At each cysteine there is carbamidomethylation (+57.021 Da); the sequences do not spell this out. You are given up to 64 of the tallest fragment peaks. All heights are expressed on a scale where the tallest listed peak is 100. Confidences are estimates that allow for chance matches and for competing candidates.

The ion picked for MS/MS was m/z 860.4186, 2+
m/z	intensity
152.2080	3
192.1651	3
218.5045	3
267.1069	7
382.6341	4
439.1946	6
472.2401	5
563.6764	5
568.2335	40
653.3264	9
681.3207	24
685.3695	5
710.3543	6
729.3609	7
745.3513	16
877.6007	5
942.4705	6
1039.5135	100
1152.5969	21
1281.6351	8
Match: ATEHEIPAEQPGTSPR
Confidence in the match: 90%
Modifications: none | Elemental formula: C72H114N22O27 | Theoretical neutral mass: 1718.8224 Da | Error: +0.2 ppm | Cleavages seen: 4 of 15 | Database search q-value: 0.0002 | From protein: Putative sulfatase (Bd2884, Q6MJ97) | Protein positions: 606-621 | Species: Bdellovibrio bacteriovorus | Precursor neutral mass: 1718.823 Da | Order not shown by the fragments: A1-H4, A8-R16
Peak labels:
267.1069 → internal EH
439.1946 → b4
568.2335 → b5
653.3264 → a6
681.3207 → b6
942.4705 → y9
1039.5135 → y10
1152.5969 → y11
1281.6351 → y12

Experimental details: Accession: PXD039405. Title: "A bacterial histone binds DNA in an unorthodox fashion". The sample: organism: Bdellovibrio bacteriovorus; material: cells; extract: whole cell extract; method: Q Exactive, HCD, 120 min gradient. The protein sample was treated with trypsin for digestion. Fragmentation mode: HCD.